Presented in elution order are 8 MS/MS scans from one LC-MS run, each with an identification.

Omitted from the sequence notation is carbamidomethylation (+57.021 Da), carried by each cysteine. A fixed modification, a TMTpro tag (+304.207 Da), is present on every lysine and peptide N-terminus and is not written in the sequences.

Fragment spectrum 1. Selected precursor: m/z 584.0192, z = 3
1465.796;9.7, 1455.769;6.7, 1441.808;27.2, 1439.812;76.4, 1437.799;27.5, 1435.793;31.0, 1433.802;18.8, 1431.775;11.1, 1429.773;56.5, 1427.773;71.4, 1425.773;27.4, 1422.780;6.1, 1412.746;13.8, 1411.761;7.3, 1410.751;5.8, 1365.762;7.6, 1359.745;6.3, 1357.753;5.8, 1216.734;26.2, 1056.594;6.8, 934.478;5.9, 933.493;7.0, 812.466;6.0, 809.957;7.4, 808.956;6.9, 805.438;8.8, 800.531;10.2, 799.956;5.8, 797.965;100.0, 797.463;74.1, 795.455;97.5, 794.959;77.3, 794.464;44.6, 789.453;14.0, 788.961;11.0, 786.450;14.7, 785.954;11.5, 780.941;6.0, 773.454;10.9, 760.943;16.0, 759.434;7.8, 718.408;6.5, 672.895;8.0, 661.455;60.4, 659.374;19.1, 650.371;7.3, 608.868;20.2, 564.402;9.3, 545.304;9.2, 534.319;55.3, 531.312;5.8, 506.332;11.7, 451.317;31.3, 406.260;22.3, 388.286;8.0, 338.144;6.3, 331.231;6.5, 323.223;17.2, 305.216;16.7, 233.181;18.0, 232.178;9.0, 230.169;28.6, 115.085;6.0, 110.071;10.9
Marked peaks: y1 +K 451.32 | y2 +L 564.40 | y3 +P 661.46 | y3++ 331.23 | y8 1216.73 | y8++ 608.87 | y9++ +Q 672.90 | b1 +T 406.26 | b2 +Q 534.32 | b4 +PS 718.41 | b5 +S 805.44 | b6 +Q 933.49 | b7++ +R 545.30 | b9++ +PL 650.37 | y4-NH3 800.53 | a2 506.33 | tag ion 305.22
Ranking:
- TQPSSQRPLK | almost certain, 99%
Mass error: -2.1 ppm
Share of listed intensity explained: 23%
From protein: BTB/POZ domain-containing protein 8 (BTBD8, Q5XKL5)
Measured neutral mass: 1749.036 Da
Order not fixed by the main ion series: P3-S4

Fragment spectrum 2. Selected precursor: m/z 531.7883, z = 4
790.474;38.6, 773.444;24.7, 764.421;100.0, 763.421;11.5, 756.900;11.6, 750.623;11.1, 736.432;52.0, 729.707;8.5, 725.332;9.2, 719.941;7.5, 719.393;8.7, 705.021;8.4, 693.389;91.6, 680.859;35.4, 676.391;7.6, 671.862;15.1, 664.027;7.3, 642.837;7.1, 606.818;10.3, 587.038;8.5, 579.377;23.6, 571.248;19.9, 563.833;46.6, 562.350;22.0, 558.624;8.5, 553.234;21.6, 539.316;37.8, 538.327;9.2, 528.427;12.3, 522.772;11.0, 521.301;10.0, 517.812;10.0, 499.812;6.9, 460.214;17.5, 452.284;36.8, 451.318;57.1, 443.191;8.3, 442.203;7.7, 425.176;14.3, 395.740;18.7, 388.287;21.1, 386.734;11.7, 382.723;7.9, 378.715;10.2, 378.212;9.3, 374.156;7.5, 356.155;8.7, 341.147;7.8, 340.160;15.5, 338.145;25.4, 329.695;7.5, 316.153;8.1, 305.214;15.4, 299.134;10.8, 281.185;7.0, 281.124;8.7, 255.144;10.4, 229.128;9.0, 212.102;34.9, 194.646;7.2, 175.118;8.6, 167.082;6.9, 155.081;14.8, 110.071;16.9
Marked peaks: y1 +K 451.32 | y2 +Q 579.38 | y4 +PN 790.47 | y4++ 395.74 | y11++ 680.86 | b1 +F 452.28 | b2 +S 539.32 | b4 +PG 693.39 | b5 +A 764.42 | y2-NH3 562.35 | y3-NH3 676.39 | y4-NH3 773.44 | y11-H2O++ 671.86 | b2-H2O 521.30 | a5 736.43 | int PG 155.08 | int PN 212.10 | int PGGS 299.13 | int QPN 340.16 | int PGGSG 356.16 | int PGGSGS 443.19 | tag ion 305.21
Ranking:
- FSPGAPGGSGSQPNQK | highly likely, 90%
Mass error: -0.7 ppm
Share of listed intensity explained: 58%
From protein: Zyxin (ZYX, Q15942)
Measured neutral mass: 2123.124 Da
Order not fixed by the main ion series: P3-G4, P6-Q12, P13-N14

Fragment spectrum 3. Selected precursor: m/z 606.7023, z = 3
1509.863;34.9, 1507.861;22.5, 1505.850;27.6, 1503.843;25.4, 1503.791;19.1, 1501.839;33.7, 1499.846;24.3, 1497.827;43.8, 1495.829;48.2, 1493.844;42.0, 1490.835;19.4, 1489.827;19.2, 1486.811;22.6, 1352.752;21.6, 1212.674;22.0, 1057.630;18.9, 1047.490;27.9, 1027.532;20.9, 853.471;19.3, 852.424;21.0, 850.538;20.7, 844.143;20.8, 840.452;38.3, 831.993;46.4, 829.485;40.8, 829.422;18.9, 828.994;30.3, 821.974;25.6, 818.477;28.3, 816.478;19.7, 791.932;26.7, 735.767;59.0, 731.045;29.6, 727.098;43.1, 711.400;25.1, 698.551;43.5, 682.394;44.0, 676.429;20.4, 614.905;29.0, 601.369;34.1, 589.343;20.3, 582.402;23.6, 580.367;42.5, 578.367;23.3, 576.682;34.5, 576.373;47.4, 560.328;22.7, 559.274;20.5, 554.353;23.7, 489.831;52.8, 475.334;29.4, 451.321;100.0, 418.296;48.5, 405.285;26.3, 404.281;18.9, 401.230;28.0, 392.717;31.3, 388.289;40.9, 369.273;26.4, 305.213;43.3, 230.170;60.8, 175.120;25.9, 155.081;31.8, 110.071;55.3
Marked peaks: y1 +K 451.32 | y2 +E 580.37 | y3 +M 711.40 | y4 +E 840.45 | b3++ +KIQ 489.83 | b4++ +E 554.35 | tag ion 305.21
Ranking:
- KIQEMEK | highly likely, 90%
Mass error: -2.8 ppm
Share of listed intensity explained: 16%
From protein: Protein spire homolog 1 (SPIRE1, Q08AE8)
Measured neutral mass: 1817.085 Da
Order not fixed by the main ion series: K1-Q3

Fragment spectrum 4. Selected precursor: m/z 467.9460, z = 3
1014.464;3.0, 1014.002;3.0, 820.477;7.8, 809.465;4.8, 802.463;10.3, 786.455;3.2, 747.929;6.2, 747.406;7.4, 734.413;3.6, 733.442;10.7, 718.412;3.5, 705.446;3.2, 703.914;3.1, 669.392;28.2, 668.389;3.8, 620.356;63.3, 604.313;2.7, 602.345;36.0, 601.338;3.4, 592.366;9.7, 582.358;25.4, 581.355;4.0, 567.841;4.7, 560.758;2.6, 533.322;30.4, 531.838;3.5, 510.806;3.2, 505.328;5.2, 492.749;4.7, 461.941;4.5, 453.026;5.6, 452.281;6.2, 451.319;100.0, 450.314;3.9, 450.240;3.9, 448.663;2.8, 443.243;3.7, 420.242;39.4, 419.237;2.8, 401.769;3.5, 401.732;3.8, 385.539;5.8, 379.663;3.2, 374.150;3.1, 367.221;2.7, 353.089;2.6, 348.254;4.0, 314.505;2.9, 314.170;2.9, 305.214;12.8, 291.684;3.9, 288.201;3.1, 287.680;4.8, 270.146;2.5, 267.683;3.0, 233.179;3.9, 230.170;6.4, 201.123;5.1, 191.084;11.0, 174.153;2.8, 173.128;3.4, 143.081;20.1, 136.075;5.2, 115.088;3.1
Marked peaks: y1 +K 451.32 | y2 +M 582.36 | y2++ 291.68 | y3 +S 669.39 | b1 +D 420.24 | b2 +L 533.32 | b3 +S 620.36 | b4 +L 733.44 | b5 +S 820.48 | b3-H2O 602.35 | b5-H2O 802.46 | a2 505.33 | a3 592.37 | a4 705.45 | precursor-H2O+++ 461.94 | int LS-CO 173.13 | int LS 201.12 | tag ion 305.21
Ranking:
- DLSLSMK | almost certain, 98%
Mass error: -2.3 ppm
Share of listed intensity explained: 67%
Measured neutral mass: 1400.816 Da
Order not fixed by the main ion series: none

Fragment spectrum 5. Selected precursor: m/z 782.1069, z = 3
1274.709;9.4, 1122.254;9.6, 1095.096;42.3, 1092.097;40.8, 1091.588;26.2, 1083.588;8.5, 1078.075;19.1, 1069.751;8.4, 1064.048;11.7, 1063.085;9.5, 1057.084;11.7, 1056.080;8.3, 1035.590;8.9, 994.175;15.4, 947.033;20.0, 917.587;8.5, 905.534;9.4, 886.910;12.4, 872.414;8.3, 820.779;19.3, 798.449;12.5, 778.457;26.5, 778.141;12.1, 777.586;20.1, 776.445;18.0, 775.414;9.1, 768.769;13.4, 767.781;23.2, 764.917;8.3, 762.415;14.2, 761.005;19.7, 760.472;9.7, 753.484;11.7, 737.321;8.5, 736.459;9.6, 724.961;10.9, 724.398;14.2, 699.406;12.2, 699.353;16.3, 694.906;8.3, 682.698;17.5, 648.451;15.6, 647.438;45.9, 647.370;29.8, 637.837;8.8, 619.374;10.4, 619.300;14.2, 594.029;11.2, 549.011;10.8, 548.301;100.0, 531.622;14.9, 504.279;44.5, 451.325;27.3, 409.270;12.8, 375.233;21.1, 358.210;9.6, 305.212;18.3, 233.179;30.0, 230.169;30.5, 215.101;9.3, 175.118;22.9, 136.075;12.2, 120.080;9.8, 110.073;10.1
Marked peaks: y1 +R 175.12 | y3 +LS 375.23 | y4 +E 504.28 | y5 +D 619.30 | b9++ 778.46 | y3-NH3 358.21 | F immonium 120.08 | tag ion 305.21
Ranking:
- SFNGSLKNVAVDELSR | highly likely, 90%
Mass error: -2.3 ppm
Share of listed intensity explained: 15%
From protein: Ribosyldihydronicotinamide dehydrogenase [quinone] (NQO2, P16083)
Measured neutral mass: 2343.299 Da
Order not fixed by the main ion series: S1-V9, A10-V11, L14-S15

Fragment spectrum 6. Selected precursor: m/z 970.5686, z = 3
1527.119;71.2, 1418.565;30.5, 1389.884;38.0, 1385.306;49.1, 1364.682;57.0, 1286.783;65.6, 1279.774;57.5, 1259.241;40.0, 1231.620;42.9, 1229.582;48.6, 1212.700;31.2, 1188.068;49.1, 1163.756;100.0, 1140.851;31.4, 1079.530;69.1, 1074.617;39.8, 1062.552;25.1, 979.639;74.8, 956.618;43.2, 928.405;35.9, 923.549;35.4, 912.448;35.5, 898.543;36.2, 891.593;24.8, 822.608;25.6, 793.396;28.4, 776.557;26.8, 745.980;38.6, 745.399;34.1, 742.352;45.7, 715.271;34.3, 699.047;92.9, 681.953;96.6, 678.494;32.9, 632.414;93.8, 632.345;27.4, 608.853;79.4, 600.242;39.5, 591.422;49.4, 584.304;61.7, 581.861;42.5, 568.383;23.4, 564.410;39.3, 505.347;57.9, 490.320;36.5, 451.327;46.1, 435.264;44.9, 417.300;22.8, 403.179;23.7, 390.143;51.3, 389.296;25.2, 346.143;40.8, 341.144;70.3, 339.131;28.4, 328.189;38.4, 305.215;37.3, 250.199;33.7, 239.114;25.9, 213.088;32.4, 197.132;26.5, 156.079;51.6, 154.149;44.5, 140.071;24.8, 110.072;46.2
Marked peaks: y1 +K 451.33 | y2 +L 564.41 | y4 +VL 776.56 | y5 +D 891.59 | b3 +KIE 979.64 | b3++ 490.32 | b5 +AL 1163.76 | a2 822.61 | tag ion 305.22
Ranking:
- KIEALQVGACPDQDVLLK | highly likely, 90%
Mass error: -1.3 ppm
Share of listed intensity explained: 14%
From protein: Sacsin (SACS, Q9NZJ4)
Measured neutral mass: 2908.684 Da
Order not fixed by the main ion series: K1-E3, A4-L5, Q6-Q13, V15-L16

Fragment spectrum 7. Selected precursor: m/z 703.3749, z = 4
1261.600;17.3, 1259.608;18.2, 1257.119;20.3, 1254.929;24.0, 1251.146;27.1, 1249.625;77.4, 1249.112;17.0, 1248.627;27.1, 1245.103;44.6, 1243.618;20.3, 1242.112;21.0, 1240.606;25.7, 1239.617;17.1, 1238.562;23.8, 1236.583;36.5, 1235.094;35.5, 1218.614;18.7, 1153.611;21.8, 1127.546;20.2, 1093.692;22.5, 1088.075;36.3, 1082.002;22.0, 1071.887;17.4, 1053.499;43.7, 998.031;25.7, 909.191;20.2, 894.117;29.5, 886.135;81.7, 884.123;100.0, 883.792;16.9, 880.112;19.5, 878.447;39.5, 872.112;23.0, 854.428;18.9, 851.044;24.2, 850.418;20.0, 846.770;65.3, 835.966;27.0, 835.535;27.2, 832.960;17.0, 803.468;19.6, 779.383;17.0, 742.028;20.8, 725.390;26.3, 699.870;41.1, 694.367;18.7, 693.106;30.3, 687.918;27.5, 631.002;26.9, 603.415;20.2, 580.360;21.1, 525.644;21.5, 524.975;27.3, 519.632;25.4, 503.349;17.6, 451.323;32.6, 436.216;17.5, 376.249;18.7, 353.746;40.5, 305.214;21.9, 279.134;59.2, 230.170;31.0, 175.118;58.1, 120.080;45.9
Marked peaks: y1 +R 175.12 | y3++ +KV 353.75 | y4 +E 835.54 | y10+++ 524.98 | y15++ 1088.08 | y16++ +M 1153.61 | b1 +A 376.25 | b8 1238.56 | y11-NH3++ 835.97 | F immonium 120.08 | tag ion 305.21
Ranking:
- AEMMELNDRFASYIEKVR | highly likely, 90%
Mass error: -1.7 ppm
Share of listed intensity explained: 18%
From protein: Glial fibrillary acidic protein (GFAP, P14136)
Measured neutral mass: 2809.470 Da
Order not fixed by the main ion series: M4-D8, R9-I14, K16-V17

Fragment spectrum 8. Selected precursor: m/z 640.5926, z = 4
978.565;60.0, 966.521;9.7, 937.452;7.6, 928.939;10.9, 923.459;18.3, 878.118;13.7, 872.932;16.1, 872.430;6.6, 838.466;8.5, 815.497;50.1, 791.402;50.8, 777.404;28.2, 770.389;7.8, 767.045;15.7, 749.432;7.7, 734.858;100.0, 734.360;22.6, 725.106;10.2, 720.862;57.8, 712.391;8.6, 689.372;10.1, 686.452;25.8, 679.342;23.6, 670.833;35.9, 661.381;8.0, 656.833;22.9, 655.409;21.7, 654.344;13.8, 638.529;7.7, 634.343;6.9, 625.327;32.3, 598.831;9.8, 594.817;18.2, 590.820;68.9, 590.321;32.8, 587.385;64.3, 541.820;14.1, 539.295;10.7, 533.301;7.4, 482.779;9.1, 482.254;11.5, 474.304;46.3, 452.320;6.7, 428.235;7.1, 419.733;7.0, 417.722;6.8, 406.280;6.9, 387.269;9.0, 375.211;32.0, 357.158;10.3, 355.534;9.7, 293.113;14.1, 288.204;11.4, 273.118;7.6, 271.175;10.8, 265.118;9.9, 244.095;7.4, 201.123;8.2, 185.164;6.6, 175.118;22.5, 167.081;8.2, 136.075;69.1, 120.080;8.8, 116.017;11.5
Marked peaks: y1 +R 175.12 | y2 +I 288.20 | y3 +V 387.27 | y4 +S 474.30 | y5 +L 587.39 | y6 +V 686.45 | y7 +E 815.50 | y8 +Y 978.57 | b5++ 482.78 | b6++ +T 533.30 | b7++ +D 590.82 | b8++ +C 670.83 | b9++ +Q 734.86 | b10++ +I 791.40 | b11++ +Y 872.93 | b12++ +E 937.45 | y2-NH3 271.18 | b4-NH3++ 417.72 | b12-NH3++ 928.94 | int LS 201.12 | int YE-CO 265.12 | int YE 293.11 | F immonium 120.08 | Y immonium 136.08
Ranking:
- DRFQLTDCQIYEVLSVIR | almost certain, 99%
Mass error: -2.9 ppm
Share of listed intensity explained: 55%
From protein: Dihydropyrimidinase-related protein 2 (DPYSL2, Q16555)
Measured neutral mass: 2558.341 Da
Order not fixed by the main ion series: D1-L5

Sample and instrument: Sample: Homo sapiens. Experimental condition: run type: fraction series; material: spinal cord tissue; extract: high-pH reversed-phase peptide fraction; fraction: 05. Protease used: trypsin. The fragmentation method was HCD, and the measurements were made on Orbitrap Astral.